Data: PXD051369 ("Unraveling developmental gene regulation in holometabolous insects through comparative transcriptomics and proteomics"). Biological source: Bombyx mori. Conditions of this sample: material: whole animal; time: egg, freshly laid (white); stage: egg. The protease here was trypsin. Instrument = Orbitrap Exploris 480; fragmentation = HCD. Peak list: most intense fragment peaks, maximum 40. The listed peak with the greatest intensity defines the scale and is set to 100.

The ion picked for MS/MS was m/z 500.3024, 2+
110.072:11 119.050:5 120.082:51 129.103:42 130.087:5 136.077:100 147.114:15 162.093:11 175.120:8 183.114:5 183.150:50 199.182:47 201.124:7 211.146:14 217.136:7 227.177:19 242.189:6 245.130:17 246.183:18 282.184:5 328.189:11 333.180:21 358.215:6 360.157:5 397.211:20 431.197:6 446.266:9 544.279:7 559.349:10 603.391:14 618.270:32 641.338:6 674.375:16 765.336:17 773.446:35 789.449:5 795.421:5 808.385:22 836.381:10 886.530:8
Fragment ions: 120.08 = imm. F | 183.15 = a(2) | 397.21 = b(4) | 246.18 = y(2) | 211.15 = b(2) | 603.39 = y(5) | 358.22 = int PFI | 641.34 = b(6) | 431.20 = int ADPF | 282.18 = b(3) | 789.45 = y(7) | 360.16 = int DPF
First choice: PIADPFIKV (likely, 70%)
Observed mass: 998.590 Da